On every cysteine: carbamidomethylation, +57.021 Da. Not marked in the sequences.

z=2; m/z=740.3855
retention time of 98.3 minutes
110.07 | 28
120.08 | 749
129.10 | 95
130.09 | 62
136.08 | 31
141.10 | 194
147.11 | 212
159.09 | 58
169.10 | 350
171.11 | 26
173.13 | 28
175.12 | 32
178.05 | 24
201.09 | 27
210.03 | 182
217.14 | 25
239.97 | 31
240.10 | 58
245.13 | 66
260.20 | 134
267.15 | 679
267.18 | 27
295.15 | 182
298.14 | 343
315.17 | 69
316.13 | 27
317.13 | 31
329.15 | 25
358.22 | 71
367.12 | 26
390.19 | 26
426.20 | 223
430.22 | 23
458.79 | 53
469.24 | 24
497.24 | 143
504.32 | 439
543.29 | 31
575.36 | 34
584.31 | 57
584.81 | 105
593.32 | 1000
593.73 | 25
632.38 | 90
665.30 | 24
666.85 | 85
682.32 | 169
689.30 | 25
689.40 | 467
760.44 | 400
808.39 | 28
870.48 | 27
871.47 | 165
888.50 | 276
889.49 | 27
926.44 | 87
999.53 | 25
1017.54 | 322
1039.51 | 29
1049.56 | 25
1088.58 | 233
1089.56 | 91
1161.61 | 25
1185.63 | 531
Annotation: 147.11 [y1]; 260.20 [y2]; 504.32 [y4]; 575.36 [y5]; 632.38 [y6]; 689.40 [y7]; 760.44 [y8]; 888.50 [y9]; 1017.54 [y10]; 1088.58 [y11]; 1185.63 [y12]; 593.32 [y12^2]; 666.85 [y13^2]; 295.15 [b2]; 129.10 [y1-18]; 130.09 [y1-17]; 871.47 [y9-17]; 999.53 [y10-18]; 584.31 [y12-18^2]; 584.81 [y12-17^2]; 267.15 [a2]; 141.10 [int PA-28]; 169.10 [int PA]; 201.09 [int AE]; 217.14 [int FP-28]; 245.13 [int FP]; 298.14 [int PAE]; 329.15 [int AEQ]; 358.22 [int PFL]; 426.20 [int PAEQ]; 497.24 [int PAEQA]; 120.08 [imm. F]
Rank 1: FFPAEQAGGAPFLK (firm, 99%)
Mods: none
Molecular formula: C72H102N16O18
Theoretical neutral mass: 1478.7558 Da
Mass error: +0.4 ppm
Share of listed intensity explained: 85%
Bonds covered: 12 of 13
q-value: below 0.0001
Order taken from the database: P11-F12

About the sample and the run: Protein cleavage by trypsin. The instrument in this experiment was Q Exactive.